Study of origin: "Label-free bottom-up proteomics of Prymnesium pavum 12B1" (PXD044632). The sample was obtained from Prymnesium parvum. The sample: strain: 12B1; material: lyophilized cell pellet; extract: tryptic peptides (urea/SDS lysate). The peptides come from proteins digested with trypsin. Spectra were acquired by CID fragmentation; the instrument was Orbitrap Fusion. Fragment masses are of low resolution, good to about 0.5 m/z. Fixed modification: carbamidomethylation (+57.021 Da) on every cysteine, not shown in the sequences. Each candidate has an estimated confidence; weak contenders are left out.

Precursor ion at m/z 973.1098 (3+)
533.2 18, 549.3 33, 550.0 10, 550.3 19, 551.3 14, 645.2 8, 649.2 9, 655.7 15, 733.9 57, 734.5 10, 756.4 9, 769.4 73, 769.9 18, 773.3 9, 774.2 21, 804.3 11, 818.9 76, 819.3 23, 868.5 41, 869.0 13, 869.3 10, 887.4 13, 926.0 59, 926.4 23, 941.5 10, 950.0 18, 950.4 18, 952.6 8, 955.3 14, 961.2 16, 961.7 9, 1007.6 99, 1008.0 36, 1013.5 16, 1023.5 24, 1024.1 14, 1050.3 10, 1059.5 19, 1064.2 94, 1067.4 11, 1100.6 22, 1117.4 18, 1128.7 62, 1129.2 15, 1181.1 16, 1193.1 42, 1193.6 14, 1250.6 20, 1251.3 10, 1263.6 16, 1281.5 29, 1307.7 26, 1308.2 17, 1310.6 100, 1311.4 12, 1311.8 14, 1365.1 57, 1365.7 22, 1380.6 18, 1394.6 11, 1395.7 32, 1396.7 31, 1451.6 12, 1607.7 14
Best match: TSDNDEELYDVVARPISSNYQAGMSR
Chance of being right: 0.99
Mods: none
Calculated monoisotopic mass: 2916.3196 Da
Mass error: -4.1 ppm
Share of listed intensity explained: 63%
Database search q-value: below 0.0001
Observed mass: 2916.308 Da
Order not fixed by the main ion series: T1-S2, P15-I16, N19-Y20, Q21-R26
Peak annotations: 533.2 b5, 645.2 b6-NH3, 649.2 y6, 733.9 y13^2, 769.4 y14^2, 773.3 b7-H2O, 804.3 b14^2, 818.9 y15^2, 868.5 y16^2, 887.4 b8-NH3, 926.0 y17^2, 926.4 y8, 1007.6 y18^2, 1013.5 y9, 1064.2 y19^2, 1067.4 b9, 1100.6 y10, 1128.7 y20^2, 1193.1 y21^2, 1250.6 y22^2, 1263.6 b11-H2O or b23^2, 1281.5 b11, 1307.7 y23^2, 1310.6 y12, 1365.1 y24^2, 1380.6 b12, 1451.6 b13, 1607.7 b14